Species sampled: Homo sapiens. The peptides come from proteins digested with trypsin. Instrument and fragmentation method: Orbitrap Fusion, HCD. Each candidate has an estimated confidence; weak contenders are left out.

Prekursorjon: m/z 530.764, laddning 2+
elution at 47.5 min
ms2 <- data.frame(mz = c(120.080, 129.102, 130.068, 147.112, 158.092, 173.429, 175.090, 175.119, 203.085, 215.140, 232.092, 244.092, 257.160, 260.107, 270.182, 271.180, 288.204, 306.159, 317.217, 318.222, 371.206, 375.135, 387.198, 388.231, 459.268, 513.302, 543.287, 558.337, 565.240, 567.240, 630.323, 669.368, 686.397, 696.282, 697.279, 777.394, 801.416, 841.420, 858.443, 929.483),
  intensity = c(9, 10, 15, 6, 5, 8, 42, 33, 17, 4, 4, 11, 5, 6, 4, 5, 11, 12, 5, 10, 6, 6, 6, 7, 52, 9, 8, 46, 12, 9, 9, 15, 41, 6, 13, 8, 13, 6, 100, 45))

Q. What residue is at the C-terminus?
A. R (arginine).

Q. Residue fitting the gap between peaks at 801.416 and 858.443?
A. Here the gap is 57.027, a match for glycine (G) with its residue mass of 57.021.

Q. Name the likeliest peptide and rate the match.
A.
- MAGDQVANVR, probability 0.99

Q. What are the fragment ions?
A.
y1	175.119
y3	388.231
y4	459.268
y5	558.337
y6	686.397
y7	801.416
y8	858.443
y9	929.483
b2	203.085
b3	260.107
b4	375.135
y1-NH3	158.092
y2-NH3	257.160
y3-NH3	371.206
y6-NH3	669.368
y8-NH3	841.420
a2	175.090
int. DQ	244.092

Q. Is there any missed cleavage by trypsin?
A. None were missed.

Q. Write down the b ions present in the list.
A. b2, b3 and b4.

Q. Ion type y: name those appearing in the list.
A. y1, y3, y4, y5, y6, y7, y8 and y9.

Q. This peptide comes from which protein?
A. Serine/threonine-protein phosphatase 2A 65 kDa regulatory subunit A beta isoform (PPP2R1B, P30154), residues 540 to 549.